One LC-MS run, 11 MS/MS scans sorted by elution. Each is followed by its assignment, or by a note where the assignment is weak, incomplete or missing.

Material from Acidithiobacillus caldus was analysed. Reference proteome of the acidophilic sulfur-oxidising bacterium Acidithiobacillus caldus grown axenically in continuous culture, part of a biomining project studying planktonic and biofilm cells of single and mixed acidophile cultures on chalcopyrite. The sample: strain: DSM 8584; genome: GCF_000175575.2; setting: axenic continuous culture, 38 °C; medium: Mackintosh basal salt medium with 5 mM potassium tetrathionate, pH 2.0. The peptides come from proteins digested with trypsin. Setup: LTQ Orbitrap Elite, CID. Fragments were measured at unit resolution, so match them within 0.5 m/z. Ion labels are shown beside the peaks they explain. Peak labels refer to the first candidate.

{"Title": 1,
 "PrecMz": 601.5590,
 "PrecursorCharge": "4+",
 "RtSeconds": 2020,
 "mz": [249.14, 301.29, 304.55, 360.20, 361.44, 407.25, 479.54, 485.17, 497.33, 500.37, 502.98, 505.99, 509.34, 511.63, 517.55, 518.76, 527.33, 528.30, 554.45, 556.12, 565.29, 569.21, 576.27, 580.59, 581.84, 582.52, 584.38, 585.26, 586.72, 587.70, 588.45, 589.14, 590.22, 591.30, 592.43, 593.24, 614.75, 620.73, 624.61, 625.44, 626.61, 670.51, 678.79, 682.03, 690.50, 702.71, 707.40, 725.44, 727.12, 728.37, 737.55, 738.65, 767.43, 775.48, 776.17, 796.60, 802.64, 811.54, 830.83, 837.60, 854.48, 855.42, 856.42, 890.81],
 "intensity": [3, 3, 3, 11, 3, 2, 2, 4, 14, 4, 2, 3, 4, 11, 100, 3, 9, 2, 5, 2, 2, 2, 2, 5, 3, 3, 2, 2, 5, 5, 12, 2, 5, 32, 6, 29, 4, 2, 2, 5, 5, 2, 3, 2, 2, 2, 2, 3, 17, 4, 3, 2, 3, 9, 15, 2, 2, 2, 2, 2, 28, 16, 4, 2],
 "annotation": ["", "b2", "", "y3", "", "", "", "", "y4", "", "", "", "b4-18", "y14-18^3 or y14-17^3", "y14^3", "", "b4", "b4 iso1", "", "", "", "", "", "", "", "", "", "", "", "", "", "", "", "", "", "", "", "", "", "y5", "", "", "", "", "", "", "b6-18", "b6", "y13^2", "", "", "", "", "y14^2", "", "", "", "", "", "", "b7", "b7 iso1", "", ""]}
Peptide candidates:
1. [+43.0058]-TRPEPTEPPKVEVSSTQHGQR (confidence 85%)
Modifications: carbamylation on the N-terminus
Precursor error: +5.4 ppm
Share of listed intensity explained: 51%
Bonds covered: 8 of 20
Organism: Acidithiobacillus caldus
Measured neutral mass: 2402.207 Da
Order taken from the database: T1-R2, P3-E4, P5-T6, P9-T16, G19-R21

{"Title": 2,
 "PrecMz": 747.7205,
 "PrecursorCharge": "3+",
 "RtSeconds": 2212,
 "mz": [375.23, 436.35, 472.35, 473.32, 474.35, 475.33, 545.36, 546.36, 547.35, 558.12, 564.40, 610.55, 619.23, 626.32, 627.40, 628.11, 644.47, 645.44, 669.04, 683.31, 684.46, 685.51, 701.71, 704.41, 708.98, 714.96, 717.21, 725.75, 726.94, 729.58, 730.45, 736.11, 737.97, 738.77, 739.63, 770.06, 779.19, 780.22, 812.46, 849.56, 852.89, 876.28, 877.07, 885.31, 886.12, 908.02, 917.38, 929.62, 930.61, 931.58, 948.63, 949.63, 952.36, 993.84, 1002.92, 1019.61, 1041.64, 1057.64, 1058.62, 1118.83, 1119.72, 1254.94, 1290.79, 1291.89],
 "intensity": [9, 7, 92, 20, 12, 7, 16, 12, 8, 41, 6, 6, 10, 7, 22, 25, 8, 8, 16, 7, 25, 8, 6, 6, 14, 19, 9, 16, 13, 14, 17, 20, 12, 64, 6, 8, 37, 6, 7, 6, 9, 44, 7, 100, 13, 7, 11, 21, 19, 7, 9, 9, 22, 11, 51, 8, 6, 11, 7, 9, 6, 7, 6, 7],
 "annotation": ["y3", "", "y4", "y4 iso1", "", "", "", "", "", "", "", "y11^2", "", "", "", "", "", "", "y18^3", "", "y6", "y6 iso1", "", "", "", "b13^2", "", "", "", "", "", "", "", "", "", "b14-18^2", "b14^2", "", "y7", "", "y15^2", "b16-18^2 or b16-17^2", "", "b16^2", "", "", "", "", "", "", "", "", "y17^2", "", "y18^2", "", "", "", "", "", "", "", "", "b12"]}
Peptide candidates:
1. VHTAQAHYLAQAHQPDPSIR via the M+1 peak (confidence 90%)
2. VHTAQAHYLAQ[+0.9840]AHQPDPSIR (confidence 5%)
A deamidated peptide is hard to tell from a heavier isotope of the unmodified one.
Modifications: none
Share of listed intensity explained: 45%
Bonds covered: 9 of 19
Organism: Acidithiobacillus caldus
Measured neutral mass: 2240.140 Da (M+1 peak)
Order taken from the database: V1-H2, A4-Q5, A6-L9, A10-A12, P15-D16, S18-R20

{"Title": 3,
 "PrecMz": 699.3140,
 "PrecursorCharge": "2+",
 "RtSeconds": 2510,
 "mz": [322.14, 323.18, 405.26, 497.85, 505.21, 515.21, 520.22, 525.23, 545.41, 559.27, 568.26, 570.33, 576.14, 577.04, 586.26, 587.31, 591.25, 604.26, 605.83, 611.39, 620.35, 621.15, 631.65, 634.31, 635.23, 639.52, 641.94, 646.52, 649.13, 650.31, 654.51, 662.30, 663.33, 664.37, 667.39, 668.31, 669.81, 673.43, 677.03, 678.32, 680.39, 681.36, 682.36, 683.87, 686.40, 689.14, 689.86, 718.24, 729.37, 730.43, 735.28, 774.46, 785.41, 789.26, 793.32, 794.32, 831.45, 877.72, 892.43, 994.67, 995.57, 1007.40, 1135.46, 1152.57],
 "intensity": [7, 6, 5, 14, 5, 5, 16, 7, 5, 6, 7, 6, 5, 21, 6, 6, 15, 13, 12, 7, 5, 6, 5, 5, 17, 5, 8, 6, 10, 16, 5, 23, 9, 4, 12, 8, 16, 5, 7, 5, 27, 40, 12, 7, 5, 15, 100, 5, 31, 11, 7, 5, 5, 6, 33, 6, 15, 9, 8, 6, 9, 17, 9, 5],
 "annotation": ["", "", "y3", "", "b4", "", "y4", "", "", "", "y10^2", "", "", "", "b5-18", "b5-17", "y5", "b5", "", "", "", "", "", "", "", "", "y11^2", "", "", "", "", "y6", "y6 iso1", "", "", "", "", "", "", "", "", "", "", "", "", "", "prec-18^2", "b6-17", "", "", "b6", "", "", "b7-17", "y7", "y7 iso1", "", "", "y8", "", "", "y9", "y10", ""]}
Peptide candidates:
1. NFQDVMAADTER via the M+1 peak (confidence 99%)
Modifications: none
Share of listed intensity explained: 41%
Bonds covered: 9 of 11
Organism: Acidithiobacillus caldus
Measured neutral mass: 1396.613 Da (M+1 peak)
Order taken from the database: T10-R12

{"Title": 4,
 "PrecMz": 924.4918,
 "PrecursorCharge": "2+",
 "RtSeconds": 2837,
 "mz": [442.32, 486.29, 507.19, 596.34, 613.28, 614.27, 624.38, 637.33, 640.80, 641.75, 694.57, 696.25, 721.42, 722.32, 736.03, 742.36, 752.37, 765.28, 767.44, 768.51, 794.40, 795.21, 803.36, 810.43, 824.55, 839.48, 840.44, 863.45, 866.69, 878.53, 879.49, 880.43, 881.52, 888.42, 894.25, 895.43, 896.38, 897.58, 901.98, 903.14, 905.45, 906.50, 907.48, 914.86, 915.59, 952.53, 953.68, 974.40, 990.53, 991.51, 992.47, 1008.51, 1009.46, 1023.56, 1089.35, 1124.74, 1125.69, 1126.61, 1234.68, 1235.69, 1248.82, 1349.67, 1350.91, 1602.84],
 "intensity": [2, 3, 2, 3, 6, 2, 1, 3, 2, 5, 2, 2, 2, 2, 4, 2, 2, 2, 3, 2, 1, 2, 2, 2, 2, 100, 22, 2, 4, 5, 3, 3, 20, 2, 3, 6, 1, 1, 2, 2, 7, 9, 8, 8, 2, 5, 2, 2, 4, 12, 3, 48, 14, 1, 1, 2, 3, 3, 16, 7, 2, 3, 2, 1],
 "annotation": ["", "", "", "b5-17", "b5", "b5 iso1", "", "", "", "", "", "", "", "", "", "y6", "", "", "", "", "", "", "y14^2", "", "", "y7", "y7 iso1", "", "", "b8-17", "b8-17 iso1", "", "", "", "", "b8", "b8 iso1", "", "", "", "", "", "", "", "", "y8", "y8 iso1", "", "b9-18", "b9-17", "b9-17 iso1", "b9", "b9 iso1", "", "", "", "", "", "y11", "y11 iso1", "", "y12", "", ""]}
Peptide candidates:
1. LQQQDPNALPPEEVLR via the M+1 peak (confidence 90%)
Modifications: none
Share of listed intensity explained: 66%
Bonds covered: 6 of 15
Organism: Acidithiobacillus caldus
Measured neutral mass: 1846.969 Da (M+1 peak)
Order taken from the database: L1-Q2, P6-A8, P11-R16

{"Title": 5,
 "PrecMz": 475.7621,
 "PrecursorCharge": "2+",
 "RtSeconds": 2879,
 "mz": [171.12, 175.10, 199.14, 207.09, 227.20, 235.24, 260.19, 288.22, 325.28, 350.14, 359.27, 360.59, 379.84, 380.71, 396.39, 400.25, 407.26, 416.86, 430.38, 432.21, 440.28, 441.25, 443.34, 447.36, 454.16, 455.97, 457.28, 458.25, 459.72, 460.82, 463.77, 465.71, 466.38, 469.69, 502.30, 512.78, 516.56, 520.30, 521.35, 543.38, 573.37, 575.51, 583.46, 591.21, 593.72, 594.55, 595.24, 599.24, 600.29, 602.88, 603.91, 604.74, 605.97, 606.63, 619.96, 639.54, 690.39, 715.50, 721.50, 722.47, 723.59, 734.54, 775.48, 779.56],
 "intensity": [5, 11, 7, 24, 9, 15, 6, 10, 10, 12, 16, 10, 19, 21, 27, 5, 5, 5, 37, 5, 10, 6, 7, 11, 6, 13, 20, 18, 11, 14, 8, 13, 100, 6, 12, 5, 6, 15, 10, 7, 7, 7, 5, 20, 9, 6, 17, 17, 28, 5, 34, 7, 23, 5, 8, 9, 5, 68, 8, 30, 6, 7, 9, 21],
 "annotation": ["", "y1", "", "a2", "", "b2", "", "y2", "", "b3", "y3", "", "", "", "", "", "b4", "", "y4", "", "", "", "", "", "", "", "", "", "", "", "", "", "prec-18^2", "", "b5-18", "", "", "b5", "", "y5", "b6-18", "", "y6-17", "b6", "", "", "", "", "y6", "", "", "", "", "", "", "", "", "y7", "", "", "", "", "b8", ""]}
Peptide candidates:
1. SFDGLAALR via the M+1 peak (confidence 99%)
Modifications: none
Share of listed intensity explained: 44%
Bonds covered: 7 of 8
Organism: Acidithiobacillus caldus
Measured neutral mass: 949.510 Da (M+1 peak)
Order taken from the database: S1-F2

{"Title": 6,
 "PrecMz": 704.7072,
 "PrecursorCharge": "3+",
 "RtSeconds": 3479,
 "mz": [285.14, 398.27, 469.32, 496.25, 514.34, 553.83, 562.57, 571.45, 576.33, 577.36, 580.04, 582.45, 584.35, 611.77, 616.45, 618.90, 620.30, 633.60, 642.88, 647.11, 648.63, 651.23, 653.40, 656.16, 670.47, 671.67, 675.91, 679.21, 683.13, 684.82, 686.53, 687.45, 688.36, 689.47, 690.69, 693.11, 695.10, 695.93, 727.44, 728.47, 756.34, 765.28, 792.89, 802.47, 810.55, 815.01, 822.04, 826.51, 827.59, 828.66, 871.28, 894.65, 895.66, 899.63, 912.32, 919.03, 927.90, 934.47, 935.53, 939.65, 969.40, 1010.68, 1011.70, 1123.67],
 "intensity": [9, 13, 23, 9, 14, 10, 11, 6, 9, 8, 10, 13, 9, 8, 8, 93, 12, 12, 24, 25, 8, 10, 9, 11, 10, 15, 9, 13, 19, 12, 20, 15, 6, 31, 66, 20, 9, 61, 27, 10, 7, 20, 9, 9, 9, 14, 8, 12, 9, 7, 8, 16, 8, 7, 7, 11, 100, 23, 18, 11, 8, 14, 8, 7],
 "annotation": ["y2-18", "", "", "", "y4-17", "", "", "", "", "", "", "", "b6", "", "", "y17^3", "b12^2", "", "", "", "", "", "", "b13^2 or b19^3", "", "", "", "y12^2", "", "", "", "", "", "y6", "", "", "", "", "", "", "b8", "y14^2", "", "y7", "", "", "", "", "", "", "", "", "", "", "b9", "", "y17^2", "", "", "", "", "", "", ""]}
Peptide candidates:
1. [+43.0058]-GSAPEVGDRIDVAIASIDRK (confidence 25%)
Measured neutral mass: 2111.100 Da

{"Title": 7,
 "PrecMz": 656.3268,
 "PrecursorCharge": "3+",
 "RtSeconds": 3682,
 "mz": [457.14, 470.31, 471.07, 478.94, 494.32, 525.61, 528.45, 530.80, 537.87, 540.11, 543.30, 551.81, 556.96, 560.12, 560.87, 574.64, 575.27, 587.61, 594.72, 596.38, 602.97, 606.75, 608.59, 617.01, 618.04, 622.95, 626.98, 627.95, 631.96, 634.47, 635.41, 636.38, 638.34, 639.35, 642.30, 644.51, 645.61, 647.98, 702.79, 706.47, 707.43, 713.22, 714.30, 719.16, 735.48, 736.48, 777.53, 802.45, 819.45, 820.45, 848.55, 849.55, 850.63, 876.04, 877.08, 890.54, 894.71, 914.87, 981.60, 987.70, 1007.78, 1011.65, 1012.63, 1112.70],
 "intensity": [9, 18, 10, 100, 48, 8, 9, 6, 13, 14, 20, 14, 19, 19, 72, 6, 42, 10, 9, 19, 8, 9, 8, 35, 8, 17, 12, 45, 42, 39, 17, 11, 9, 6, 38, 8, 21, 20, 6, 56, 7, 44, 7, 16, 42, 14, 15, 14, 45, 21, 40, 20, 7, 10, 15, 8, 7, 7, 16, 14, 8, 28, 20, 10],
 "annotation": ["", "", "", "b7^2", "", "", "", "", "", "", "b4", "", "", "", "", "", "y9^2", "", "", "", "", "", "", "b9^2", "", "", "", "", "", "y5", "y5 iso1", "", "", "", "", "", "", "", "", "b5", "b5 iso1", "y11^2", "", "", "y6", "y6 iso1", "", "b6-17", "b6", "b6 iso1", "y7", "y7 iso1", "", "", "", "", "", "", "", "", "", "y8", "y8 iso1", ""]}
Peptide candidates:
1. [+43.0058]-RMPDYIHYITPQFSR (confidence 70%)
Measured neutral mass: 1965.959 Da

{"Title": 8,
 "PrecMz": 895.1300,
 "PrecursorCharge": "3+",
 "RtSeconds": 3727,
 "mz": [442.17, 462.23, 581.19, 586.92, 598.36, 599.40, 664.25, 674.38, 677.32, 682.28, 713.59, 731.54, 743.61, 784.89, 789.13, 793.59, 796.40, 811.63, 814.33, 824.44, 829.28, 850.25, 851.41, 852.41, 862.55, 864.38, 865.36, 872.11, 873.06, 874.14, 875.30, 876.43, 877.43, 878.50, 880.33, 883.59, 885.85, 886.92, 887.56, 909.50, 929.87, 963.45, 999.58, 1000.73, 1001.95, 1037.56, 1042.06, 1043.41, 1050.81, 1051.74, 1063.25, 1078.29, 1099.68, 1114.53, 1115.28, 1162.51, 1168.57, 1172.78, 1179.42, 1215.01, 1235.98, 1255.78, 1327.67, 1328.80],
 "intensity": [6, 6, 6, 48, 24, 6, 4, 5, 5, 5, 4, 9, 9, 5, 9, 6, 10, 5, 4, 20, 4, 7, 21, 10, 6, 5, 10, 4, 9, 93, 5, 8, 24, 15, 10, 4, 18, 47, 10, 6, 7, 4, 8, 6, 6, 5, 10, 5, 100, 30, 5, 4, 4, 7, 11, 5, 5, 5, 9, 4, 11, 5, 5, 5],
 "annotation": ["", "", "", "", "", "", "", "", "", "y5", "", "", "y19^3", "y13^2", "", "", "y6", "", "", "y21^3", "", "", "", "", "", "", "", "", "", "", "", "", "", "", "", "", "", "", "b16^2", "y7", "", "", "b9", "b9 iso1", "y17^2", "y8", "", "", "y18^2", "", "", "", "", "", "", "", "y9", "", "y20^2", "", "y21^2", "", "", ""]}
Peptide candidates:
1. IVIEKPFGDDLESAMQLNEQLHR via the M+1 peak (confidence 99%)
Modifications: none
Share of listed intensity explained: 28%
Bonds covered: 12 of 22
Measured neutral mass: 2682.368 Da (M+1 peak)
Order taken from the database: I1-V2, F7-D9, L11-A14, E19-R23

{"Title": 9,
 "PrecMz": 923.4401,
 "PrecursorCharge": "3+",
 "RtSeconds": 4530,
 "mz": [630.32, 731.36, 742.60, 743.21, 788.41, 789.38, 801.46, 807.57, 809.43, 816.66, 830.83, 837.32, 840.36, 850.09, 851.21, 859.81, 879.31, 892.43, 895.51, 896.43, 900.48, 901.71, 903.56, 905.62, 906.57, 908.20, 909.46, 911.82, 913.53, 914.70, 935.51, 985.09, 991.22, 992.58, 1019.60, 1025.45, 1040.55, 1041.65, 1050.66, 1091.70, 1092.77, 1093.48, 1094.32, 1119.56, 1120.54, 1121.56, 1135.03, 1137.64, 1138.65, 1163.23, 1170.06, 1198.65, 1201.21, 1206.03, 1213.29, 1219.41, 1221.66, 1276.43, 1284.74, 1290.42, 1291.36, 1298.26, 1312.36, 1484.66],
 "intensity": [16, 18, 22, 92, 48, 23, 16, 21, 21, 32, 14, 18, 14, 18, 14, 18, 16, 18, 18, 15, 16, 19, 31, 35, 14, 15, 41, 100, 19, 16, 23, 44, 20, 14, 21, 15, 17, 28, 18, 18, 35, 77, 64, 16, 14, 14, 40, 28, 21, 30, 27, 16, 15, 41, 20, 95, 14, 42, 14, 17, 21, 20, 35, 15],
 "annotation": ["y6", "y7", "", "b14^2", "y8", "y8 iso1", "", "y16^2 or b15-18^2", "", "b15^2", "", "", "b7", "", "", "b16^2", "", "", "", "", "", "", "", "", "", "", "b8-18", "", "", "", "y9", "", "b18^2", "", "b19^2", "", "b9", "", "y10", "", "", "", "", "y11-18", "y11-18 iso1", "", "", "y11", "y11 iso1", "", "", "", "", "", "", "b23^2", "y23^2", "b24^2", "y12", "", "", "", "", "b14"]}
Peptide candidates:
1. [+43.0058]-IGIFDNHSLDGSNAFSDFGTNALNAK (confidence 70%)
Measured neutral mass: 2767.298 Da

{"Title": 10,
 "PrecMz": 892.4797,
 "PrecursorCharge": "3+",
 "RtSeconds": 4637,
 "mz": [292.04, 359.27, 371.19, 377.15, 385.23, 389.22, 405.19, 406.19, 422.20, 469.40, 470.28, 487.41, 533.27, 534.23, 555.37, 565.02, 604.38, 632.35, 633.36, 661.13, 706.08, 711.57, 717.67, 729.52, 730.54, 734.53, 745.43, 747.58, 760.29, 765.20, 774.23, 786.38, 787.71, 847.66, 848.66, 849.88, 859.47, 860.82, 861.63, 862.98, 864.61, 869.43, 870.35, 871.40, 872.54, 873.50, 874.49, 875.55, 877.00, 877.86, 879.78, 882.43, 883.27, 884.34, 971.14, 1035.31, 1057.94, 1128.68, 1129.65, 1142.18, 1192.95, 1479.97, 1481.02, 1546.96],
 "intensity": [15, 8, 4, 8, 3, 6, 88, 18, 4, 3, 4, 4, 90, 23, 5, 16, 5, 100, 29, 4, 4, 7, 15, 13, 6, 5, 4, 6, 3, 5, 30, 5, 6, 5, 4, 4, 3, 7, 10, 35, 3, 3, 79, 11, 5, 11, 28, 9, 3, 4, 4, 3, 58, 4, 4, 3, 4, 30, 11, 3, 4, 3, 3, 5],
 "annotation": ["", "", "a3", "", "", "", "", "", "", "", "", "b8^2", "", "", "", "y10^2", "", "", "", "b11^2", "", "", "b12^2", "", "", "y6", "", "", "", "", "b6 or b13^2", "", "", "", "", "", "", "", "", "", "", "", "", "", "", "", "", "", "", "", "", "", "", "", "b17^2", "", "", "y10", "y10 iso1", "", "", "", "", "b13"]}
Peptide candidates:
1. ERLPDYAQSIFILPPSLSTLEER via the M+1 peak (confidence 50%)
Measured neutral mass: 2674.417 Da (M+1 peak)

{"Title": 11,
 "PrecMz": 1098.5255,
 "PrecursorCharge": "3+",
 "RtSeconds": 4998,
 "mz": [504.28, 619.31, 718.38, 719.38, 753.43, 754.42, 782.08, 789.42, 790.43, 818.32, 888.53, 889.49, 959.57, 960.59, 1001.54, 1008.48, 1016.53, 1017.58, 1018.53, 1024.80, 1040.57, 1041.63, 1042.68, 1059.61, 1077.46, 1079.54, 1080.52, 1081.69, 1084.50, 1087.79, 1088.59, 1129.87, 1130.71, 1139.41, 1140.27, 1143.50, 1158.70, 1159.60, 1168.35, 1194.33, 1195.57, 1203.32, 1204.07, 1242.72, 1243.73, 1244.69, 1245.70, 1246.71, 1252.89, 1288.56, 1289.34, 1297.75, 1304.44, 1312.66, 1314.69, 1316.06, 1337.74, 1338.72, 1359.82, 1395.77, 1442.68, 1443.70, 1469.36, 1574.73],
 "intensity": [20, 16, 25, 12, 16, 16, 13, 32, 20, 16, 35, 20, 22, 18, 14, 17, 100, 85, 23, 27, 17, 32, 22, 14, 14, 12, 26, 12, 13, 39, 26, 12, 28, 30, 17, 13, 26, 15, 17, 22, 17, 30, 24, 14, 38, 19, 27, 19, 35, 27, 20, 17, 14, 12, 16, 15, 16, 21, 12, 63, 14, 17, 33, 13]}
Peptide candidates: no peptide assigned
Measured neutral mass: 3292.555 Da